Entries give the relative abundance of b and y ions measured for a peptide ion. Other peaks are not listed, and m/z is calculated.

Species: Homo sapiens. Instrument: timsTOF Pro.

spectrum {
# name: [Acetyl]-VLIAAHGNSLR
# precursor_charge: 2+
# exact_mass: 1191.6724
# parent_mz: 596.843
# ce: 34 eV
255.170, 57% [b(2)]
288.203, 54% [y(2)]
368.254, 81% [b(3)]
439.292, 14% [b(4)]
546.299, 74% [y(5)]
683.358, 64% [y(6)]
754.395, 100% [y(7)]
825.433, 77% [y(8)]
938.517, 27% [y(9)]
1051.601, 13% [y(10)]
}

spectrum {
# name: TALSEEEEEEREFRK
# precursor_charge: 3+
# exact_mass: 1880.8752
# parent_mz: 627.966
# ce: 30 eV
286.176, 68% [b(3)]
368.217, 27% [y(5)++]
373.208, 24% [b(4)]
450.282, 36% [y(3)]
497.259, 14% [y(7)++]
561.781, 31% [y(8)++]
626.302, 28% [y(9)++]
631.293, 19% [b(6)]
690.823, 47% [y(10)++]
735.426, 40% [y(5)]
755.344, 28% [y(11)++]
790.342, 18% [b(13)++]
798.860, 100% [y(12)++]
855.402, 62% [y(13)++]
868.392, 17% [b(14)++]
890.921, 24% [y(14)++]
1147.464, 21% [b(10)]
}

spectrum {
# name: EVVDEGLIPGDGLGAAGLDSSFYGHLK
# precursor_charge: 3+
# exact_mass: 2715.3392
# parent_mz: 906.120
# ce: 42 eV
229.118, 44% [b(2)]
443.214, 37% [b(4)]
454.277, 15% [y(4)]
527.254, 52% [y(9)++]
572.256, 24% [b(5)]
617.341, 30% [y(5)]
629.278, 13% [b(6)]
647.825, 29% [y(12)++]
742.362, 19% [b(7)]
764.409, 23% [y(6)]
851.441, 33% [y(7)]
855.446, 40% [b(8)]
931.458, 100% [y(19)++]
938.473, 49% [y(8)]
988.000, 48% [y(20)++]
1044.542, 28% [y(21)++]
1053.500, 23% [y(9)]
1073.052, 23% [y(22)++]
1137.574, 6% [y(23)++]
1166.584, 6% [y(10)]
1195.087, 38% [y(24)++]
1223.605, 29% [y(11)]
1422.701, 21% [y(14)]
}

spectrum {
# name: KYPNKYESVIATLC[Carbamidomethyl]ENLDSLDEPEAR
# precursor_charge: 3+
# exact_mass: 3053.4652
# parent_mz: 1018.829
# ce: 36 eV
292.166, 49% [b(2)]
472.251, 47% [y(4)]
601.294, 39% [y(5)]
611.827, 47% [b(10)++]
631.356, 22% [b(5)]
647.346, 39% [b(11)++]
697.869, 47% [b(12)++]
716.321, 38% [y(6)]
754.411, 27% [b(13)++]
774.336, 69% [y(13)++]
829.405, 17% [y(7)]
898.948, 100% [b(15)++]
916.437, 24% [y(8)]
955.969, 32% [b(16)++]
1012.512, 49% [b(17)++]
1031.464, 26% [y(9)]
1066.512, 18% [y(19)++]
1070.025, 23% [b(18)++]
1109.563, 15% [b(9)]
1113.541, 33% [b(19)++]
1144.548, 42% [y(10)]
1170.083, 45% [b(20)++]
1227.597, 28% [b(21)++]
1258.591, 26% [y(11)]
1292.118, 62% [b(22)++]
1293.684, 8% [b(11)]
1547.664, 7% [y(13)]
}

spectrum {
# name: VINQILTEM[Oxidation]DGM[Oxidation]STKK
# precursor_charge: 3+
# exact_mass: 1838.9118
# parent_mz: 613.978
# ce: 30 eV
275.208, 58% [y(2)]
327.203, 47% [b(3)]
376.255, 88% [y(3)]
391.689, 90% [y(7)++]
455.261, 90% [b(4)]
463.287, 53% [y(4)]
465.207, 94% [y(8)++]
568.345, 96% [b(5)]
580.252, 45% [y(10)++]
636.794, 45% [y(11)++]
667.344, 100% [y(6)]
693.336, 75% [y(12)++]
757.365, 87% [y(13)++]
782.371, 45% [y(7)]
814.387, 95% [y(14)++]
870.929, 82% [y(15)++]
929.407, 57% [y(8)]
1058.449, 93% [y(9)]
1159.497, 54% [y(10)]
1272.581, 71% [y(11)]
}

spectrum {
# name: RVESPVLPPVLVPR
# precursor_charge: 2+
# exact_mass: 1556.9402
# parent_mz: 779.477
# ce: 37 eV
256.177, 25% [b(2)]
272.172, 35% [y(2)]
371.240, 38% [y(3)]
385.219, 50% [b(3)]
472.251, 41% [b(4)]
484.324, 47% [y(4)]
668.373, 49% [b(6)]
680.445, 11% [y(6)]
777.498, 25% [y(7)]
781.457, 100% [b(7)]
878.509, 10% [b(8)]
890.582, 43% [y(8)]
989.651, 53% [y(9)]
1074.631, 77% [b(10)]
1086.703, 13% [y(10)]
1173.735, 43% [y(11)]
1187.715, 37% [b(11)]
1302.778, 23% [y(12)]
1401.846, 53% [y(13)]
}

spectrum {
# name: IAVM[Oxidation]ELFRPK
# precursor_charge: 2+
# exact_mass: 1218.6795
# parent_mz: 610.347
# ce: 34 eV
400.267, 51% [y(3)]
547.335, 74% [y(4)]
560.275, 61% [b(5)]
660.419, 82% [y(5)]
673.359, 9% [b(6)]
789.462, 88% [y(6)]
936.497, 34% [y(7)]
976.528, 44% [b(8)]
1035.566, 100% [y(8)]
1106.603, 10% [y(9)]
}

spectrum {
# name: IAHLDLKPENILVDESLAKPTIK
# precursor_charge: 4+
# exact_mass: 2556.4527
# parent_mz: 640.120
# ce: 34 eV
322.187, 81% [b(3)]
435.271, 31% [b(4)]
458.297, 74% [y(4)]
509.290, 71% [b(9)++]
550.298, 46% [b(5)]
551.311, 60% [y(10)++]
586.392, 76% [y(5)]
657.429, 100% [y(6)]
663.382, 33% [b(6)]
679.396, 89% [b(12)++]
770.513, 17% [y(7)]
786.443, 65% [b(14)++]
791.477, 39% [b(7)]
857.545, 88% [y(8)]
883.999, 51% [y(16)++]
948.046, 31% [y(17)++]
986.588, 67% [y(9)]
1244.700, 58% [b(11)]
}

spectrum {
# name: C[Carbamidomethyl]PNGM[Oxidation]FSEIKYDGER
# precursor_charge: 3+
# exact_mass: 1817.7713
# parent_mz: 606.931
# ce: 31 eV
258.091, 14% [b(2)]
304.162, 22% [y(2)]
361.183, 33% [y(3)]
372.134, 21% [b(3)]
384.188, 28% [y(6)++]
429.155, 27% [b(4)]
476.210, 37% [y(4)]
548.767, 14% [y(9)++]
576.190, 22% [b(5)]
622.301, 30% [y(10)++]
639.273, 100% [y(5)]
672.292, 18% [b(11)++]
723.259, 13% [b(6)]
724.330, 45% [y(12)++]
729.805, 33% [b(12)++]
767.368, 58% [y(6)]
781.351, 27% [y(13)++]
810.291, 22% [b(7)]
829.878, 41% [y(14)++]
880.452, 12% [y(7)]
939.333, 19% [b(8)]
1009.495, 11% [y(8)]
1096.527, 18% [y(9)]
1243.595, 22% [y(10)]
}

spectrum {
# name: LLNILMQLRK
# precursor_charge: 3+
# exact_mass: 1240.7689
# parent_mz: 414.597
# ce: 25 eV
341.218, 51% [b(3)]
416.298, 73% [y(3)]
451.286, 71% [y(7)++]
454.302, 28% [b(4)]
544.357, 90% [y(4)]
675.397, 100% [y(5)]
788.481, 79% [y(6)]
901.565, 17% [y(7)]
1015.608, 18% [y(8)]
}

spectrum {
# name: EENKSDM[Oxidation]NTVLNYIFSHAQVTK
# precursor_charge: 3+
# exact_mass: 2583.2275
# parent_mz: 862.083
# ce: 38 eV
259.092, 8% [b(2)]
347.229, 55% [y(3)]
373.135, 46% [b(3)]
425.666, 40% [b(7)++]
459.246, 78% [y(8)++]
475.287, 42% [y(4)]
501.230, 46% [b(4)]
515.788, 58% [y(9)++]
533.211, 69% [b(9)++]
546.325, 18% [y(5)]
582.745, 41% [b(10)++]
588.262, 20% [b(5)]
597.319, 32% [y(10)++]
639.288, 49% [b(11)++]
654.341, 17% [y(11)++]
683.383, 61% [y(6)]
696.309, 100% [b(12)++]
703.289, 23% [b(6)]
710.883, 53% [y(12)++]
770.416, 81% [y(7)]
777.841, 28% [b(13)++]
834.383, 51% [b(14)++]
850.325, 19% [b(7)]
867.962, 26% [y(15)++]
917.484, 55% [y(8)]
1030.568, 37% [y(9)]
1042.510, 21% [y(18)++]
1055.481, 37% [b(18)++]
1065.415, 30% [b(9)]
1164.484, 21% [b(10)]
1169.044, 45% [b(20)++]
1193.631, 19% [y(10)]
1277.568, 33% [b(11)]
1307.674, 47% [y(11)]
1391.611, 20% [b(12)]
}